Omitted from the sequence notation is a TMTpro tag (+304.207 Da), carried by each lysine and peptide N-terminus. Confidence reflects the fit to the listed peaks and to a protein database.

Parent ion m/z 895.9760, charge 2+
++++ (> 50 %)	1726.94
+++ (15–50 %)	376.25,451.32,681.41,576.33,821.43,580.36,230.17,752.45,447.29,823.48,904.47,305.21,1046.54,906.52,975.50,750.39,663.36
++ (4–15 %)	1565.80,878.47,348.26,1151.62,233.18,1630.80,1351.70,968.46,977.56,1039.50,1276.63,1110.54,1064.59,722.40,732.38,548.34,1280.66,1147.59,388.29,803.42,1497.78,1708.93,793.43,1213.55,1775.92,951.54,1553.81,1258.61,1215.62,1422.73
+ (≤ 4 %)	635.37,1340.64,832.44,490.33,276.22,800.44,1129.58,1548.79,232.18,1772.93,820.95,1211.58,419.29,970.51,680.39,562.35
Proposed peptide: AAESSAM[+15.9949]AATEK
Est. probability: 99%
Other contenders: n/a
PTMs: oxidation on M7
Calculated mass: 1789.9377 Da
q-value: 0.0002
Organism: Mus musculus
Fragment matches:
305.21 intact tag
348.26 a_1
376.25 b_1
419.29 a_2
447.29 b_2
451.32 y_1
548.34 a_3
562.35 y_2-H2O
576.33 b_3
580.36 y_2
635.37 a_4
663.36 b_4
681.41 y_3
722.40 a_5
732.38 b_5-H2O
750.39 b_5
752.45 y_4
793.43 a_6
803.42 b_6-H2O
821.43 b_6
823.48 y_5
904.47 b_7-CH4SO
906.52 y_6-CH4SO
968.46 b_7
970.51 y_6
975.50 b_8-CH4SO
977.56 y_7-CH4SO
1039.50 b_8
1046.54 b_9-CH4SO
1064.59 y_8-CH4SO
1110.54 b_9
1147.59 b_10-CH4SO
1151.62 y_9-CH4SO
1211.58 b_10
1215.62 y_9
1276.63 b_11-CH4SO
1280.66 y_10-CH4SO
1340.64 b_11
1351.70 y_11-CH4SO

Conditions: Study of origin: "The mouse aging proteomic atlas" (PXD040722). The biological source of the sample is Mus musculus. Enzyme used for proteolysis: trypsin. Data acquired on Orbitrap Fusion Lumos.